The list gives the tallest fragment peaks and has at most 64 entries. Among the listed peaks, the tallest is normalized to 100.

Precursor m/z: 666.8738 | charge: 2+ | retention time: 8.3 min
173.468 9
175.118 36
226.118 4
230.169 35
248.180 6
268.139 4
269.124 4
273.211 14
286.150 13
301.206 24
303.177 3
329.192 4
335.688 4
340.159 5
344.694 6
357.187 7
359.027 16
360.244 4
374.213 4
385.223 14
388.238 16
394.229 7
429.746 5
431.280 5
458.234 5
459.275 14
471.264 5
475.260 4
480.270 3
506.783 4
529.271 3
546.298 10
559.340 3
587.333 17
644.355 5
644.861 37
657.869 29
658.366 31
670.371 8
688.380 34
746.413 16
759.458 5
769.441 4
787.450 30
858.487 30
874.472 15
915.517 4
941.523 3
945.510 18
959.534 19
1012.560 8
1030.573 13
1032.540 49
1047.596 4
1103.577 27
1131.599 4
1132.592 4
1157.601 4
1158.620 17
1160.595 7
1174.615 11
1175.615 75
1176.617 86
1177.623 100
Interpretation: (tmt)-ASAQTVATAQR [very high]
Mass error: -2.2 ppm | Backbone bonds with an ion: 10 of 10 | Taxon: Chaetomium thermophilum | Precursor neutral mass: 1331.733 Da
Peak annotations: 175.118 -> y(1), 303.177 -> y(2), 374.213 -> y(3), 475.260 -> y(4), 546.298 -> y(5), 746.413 -> y(7), 874.472 -> y(8), 945.510 -> y(9), 1032.540 -> y(10), 301.206 -> b(1), 388.238 -> b(2), 459.275 -> b(3), 587.333 -> b(4), 688.380 -> b(5), 787.450 -> b(6), 858.487 -> b(7), 959.534 -> b(8), 1030.573 -> b(9), 1158.620 -> b(10), 286.150 -> y(2)-NH3, 357.187 -> y(3)-NH3, 458.234 -> y(4)-NH3, 529.271 -> y(5)-NH3, 670.371 -> b(5)-H2O, 769.441 -> b(6)-H2O, 941.523 -> b(8)-H2O, 1012.560 -> b(9)-H2O, 273.211 -> a(1), 360.244 -> a(2), 431.280 -> a(3), 559.340 -> a(4), 759.458 -> a(6), 657.869 -> precursor-H2O^2+, 658.366 -> precursor-NH3^2+, 230.169 -> tag ion

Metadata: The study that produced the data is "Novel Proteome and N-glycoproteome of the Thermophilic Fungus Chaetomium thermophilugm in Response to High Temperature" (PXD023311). The biological material was derived from Thermochaetoides thermophila. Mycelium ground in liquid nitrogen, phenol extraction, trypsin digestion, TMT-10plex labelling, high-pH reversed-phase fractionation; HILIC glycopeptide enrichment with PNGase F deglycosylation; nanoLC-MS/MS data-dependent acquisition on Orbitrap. Experimental condition: strain: CGMCC 3.17990; material: mycelium; medium: CCM medium; time: 3 days growth; temperature: 30, 50 and 55 °C mixed in one TMT set; fraction: 8. Protease for the digest: trypsin. Instrument: Q Exactive Plus (fragmentation by HCD).